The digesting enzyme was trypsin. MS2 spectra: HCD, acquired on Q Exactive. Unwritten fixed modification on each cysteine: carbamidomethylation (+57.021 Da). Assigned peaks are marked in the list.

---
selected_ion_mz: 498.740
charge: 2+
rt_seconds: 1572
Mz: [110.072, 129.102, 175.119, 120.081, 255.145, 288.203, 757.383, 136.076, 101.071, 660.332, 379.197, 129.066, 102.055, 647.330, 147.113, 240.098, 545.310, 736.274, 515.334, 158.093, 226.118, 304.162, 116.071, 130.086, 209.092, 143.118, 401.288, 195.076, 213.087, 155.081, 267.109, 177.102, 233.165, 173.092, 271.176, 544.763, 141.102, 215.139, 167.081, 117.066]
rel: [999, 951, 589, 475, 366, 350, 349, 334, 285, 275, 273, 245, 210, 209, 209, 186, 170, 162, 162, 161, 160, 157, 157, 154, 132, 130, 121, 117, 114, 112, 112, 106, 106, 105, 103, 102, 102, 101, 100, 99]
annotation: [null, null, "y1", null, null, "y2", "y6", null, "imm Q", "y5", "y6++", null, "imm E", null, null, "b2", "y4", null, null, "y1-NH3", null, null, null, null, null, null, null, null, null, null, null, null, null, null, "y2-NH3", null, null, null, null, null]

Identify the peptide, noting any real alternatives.
* [-17.0265]-QQPDEQLR | very strong

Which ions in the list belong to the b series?
b2.

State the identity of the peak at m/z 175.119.
mz=175.119; ion=y1; description=the last residue (R), charge 1+